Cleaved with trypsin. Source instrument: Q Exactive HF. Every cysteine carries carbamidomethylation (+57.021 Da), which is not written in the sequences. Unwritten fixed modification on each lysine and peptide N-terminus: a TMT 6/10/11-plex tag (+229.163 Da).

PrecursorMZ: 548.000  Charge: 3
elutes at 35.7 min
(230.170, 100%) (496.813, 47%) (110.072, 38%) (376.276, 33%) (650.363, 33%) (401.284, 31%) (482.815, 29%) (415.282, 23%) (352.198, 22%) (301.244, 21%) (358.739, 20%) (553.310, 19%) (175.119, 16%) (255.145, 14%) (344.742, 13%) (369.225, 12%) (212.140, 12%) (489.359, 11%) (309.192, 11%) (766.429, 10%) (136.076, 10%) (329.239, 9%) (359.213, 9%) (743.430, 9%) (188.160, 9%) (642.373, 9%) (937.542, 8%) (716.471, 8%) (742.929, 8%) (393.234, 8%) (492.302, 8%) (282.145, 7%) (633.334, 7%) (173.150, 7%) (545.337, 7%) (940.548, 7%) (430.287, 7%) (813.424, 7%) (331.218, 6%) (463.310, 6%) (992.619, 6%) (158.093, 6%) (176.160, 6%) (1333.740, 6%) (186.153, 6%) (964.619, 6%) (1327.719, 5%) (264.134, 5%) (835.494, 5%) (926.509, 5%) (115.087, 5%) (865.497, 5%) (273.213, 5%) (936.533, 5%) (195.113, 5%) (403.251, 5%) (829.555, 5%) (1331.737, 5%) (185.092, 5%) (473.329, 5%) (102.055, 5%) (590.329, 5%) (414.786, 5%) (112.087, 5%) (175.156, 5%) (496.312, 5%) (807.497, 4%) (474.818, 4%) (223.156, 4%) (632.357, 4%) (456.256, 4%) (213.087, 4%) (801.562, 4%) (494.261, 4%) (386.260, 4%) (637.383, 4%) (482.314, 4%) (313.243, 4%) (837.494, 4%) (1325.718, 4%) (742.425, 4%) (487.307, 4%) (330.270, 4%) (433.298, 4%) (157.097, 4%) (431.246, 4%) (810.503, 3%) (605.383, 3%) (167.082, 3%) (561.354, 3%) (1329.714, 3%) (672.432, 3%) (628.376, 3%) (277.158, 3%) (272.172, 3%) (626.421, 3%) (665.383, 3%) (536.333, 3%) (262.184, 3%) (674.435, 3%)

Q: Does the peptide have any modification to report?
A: None to report.

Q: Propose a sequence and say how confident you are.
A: EKLYPPSPPR
Posterior probability: 99%

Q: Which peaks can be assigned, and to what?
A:
y1: 175.12
y2: 272.17
y3: 369.23
y4: 456.26
y5: 553.31
y5++: 277.16
y6: 650.36
y7: 813.42
y8: 926.51
b1: 359.21
b2: 716.47
b2++: 358.74
b3: 829.56
b3++: 415.28
b4: 992.62
b4++: 496.81
b5++: 545.34
b7++: 637.38
y1-NH3: 158.09
y2-NH3: 255.15
y3-NH3: 352.20
y6-H2O: 632.36
y6-NH3: 633.33
b5-H2O++: 536.33
b7-H2O++: 628.38
a1: 331.22
a3: 801.56
a4: 964.62
int. PPS-H2O: 264.13
int. PPS: 282.15
imm(E): 102.06
imm(R-NH3): 112.09
imm(Y): 136.08
whole tag: 230.17

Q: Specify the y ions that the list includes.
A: y1, y2, y3, y4, y5, y6, y7 and y8.

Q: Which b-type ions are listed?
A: b1, b2, b3, b4, b5 and b7.

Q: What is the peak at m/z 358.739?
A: That's b2++ at m/z 358.739, in other words the first 2 residues (EK), charge 2+.

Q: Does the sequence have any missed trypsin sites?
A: It contains 1, located after K2.